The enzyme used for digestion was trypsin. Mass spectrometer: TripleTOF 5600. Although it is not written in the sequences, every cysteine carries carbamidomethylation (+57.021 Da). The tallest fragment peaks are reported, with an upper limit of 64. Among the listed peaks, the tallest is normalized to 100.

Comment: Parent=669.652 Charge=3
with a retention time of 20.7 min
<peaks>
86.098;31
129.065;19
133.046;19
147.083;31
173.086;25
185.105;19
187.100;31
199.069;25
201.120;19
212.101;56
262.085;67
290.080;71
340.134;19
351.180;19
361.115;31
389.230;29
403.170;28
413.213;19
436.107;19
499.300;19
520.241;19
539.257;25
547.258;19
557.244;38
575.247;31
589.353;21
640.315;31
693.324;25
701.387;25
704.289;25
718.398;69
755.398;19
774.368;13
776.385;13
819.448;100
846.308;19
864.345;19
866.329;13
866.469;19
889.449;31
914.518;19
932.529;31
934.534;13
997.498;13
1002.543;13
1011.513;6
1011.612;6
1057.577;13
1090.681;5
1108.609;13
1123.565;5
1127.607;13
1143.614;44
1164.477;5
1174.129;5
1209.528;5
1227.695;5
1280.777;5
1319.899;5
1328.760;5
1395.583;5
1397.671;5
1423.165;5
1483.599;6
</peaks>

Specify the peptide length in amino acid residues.
Residue count: 17.

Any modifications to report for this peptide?
No, nothing to report.

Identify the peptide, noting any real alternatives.
CELTAECPNLTESLLEK
Confidence in the match: 99%

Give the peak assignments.
589.35: y5
718.40: y6
819.45: y7
932.53: y8
1143.61: y10
290.08: b2
403.17: b3
575.25: b5
704.29: b6
914.52: y8-H2O
557.24: b5-H2O
846.31: b7-H2O
262.09: a2
547.26: a5
212.10: int. PN
361.12: int. AEC
86.10: imm(L/I)

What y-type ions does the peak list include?
y5, y6, y7, y8 and y10.

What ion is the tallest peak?
The ion y7 gives the peak at m/z 819.448; it corresponds to the last 7 residues (TESLLEK), charge 1+.

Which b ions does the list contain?
b2, b3, b5 and b6.

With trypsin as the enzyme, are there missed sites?
None.